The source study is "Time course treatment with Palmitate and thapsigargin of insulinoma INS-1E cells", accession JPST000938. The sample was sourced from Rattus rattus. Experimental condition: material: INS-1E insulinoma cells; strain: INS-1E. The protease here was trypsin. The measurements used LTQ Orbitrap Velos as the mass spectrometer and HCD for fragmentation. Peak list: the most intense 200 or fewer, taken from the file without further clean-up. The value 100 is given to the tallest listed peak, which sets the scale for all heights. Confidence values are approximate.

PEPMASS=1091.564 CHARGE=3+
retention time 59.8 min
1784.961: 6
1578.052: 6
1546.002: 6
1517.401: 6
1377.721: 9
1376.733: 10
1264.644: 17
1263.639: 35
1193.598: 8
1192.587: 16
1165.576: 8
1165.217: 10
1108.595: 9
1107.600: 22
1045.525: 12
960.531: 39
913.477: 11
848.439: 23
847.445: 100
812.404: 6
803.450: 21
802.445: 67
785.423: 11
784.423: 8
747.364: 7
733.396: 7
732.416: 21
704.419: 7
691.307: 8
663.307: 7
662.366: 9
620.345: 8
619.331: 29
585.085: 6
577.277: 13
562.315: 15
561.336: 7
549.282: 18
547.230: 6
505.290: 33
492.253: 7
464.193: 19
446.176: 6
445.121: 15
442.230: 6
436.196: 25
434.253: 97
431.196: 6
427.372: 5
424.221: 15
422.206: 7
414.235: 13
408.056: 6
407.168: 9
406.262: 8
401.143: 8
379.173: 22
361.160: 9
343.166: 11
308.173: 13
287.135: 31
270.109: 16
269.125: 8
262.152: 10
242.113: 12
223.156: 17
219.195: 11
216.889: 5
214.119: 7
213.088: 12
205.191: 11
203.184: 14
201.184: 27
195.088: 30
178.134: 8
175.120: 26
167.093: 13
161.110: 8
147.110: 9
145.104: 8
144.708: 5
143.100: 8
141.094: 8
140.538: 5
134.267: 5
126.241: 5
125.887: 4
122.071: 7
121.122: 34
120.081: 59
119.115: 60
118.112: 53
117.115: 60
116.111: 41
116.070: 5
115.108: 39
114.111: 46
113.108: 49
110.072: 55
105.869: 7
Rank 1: (itraq8)-EAGGIDLFVGGIGPDGHIAFNEPGSSLVSR [very strong, 99%]
Formula: C138[13C]7H226N39[15N]O46
Theoretical neutral mass: 3271.6780 Da
Matched intensity: 66%
Backbone bonds with an ion: 15 of 29
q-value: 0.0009
From protein: Glucosamine-6-phosphate isomerase (Gnpda2, F7FL82)
Ions assigned: 175.120 y_1, 262.152 y_2, 561.336 y_5, 802.445 y_8, 1045.525 y_10, 1192.587 y_11, 1376.733 y_13, 434.253 b_1, 505.290 b_2, 562.315 b_3, 619.331 b_4, 732.416 b_5, 847.445 b_6, 960.531 b_7, 1107.600 b_8, 784.423 y_8-H2O, 785.423 y_8-NH3, 913.477 y_9-H2O, 406.262 a_1, 704.419 a_5, 167.093 GH-CO internal, 195.088 GH internal, 213.088 PD internal, 214.119 VGG internal, 242.113 PGS internal, 270.109 GPD internal, 308.173 GHI internal, 343.166 GGID internal, 407.168 PDGH internal, 442.230 PGSSL internal, 110.072 immonium H, 113.108 tag reporter, 114.111 tag reporter, 115.108 tag reporter, 116.111 tag reporter, 117.115 tag reporter, 118.112 tag reporter, 119.115 tag reporter, 121.122 tag reporter, 620.345 b_4 13C, 803.450 y_8 13C, 848.439 b_6 13C, 1108.595 b_8 13C, 1193.598 y_11 13C, 1377.721 y_13 13C